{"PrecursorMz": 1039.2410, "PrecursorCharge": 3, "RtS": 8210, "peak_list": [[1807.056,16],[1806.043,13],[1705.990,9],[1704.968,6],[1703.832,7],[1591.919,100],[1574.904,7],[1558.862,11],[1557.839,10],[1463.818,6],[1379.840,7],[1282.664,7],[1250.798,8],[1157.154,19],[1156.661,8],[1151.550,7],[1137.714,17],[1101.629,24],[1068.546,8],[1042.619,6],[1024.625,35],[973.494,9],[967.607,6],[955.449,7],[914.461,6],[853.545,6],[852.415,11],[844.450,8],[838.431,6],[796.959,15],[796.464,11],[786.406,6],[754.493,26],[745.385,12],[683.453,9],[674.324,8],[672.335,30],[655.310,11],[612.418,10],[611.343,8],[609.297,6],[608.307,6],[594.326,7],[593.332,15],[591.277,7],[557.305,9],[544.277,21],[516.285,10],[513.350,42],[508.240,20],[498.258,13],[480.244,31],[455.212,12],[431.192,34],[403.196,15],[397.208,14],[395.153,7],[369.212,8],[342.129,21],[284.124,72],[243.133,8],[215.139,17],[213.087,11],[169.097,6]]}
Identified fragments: y4+ = 513.350, y5+ = 612.418, y6+ = 683.453, y7+ = 754.493, y9+ = 967.607, y10+ = 1024.625, y11+ = 1137.714, y12+ = 1250.798, y13+ = 1379.840, y15+ = 1591.919, y15++ = 796.464, y17+ = 1806.043, y21++ = 1101.629, b2+ = 243.133, b7+ = 786.406, b8+ = 914.461, y15-NH3+ = 1574.904, y22-H2O++ = 1156.661, y22-NH3++ = 1157.154, b5-H2O+ = 508.240, b6-H2O+ = 655.310, a2+ = 215.139, internal PA = 169.097, internal PD = 213.087, internal PAD = 284.124, internal PDE = 342.129, internal LPAD = 397.208, internal PADF = 431.192, internal IPDE = 455.212, internal PDAIT = 498.258, internal PADFI = 544.277, internal PDAITI = 611.343, internal PADFIQ = 672.335, y15++ iso1 = 796.959, y17+ iso1 = 1807.056
Suggested sequence: ELPADFIQPDAITIPDEIIGNVAAVPIRK
How sure: 0.99
Mods: none | Chemical formula: C142H231N35O43 | Theoretical neutral mass: 3114.6965 Da | Backbone bonds with an ion: 14 of 28 | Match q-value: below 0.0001 | Neutral mass: 3114.701 Da

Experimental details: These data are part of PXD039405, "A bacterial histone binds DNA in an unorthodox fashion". Experimental condition: organism: Bdellovibrio bacteriovorus; material: cells; extract: whole cell extract; method: Q Exactive, HCD, 120 min gradient. The sample was digested using trypsin. Tandem mass spectra were obtained by HCD.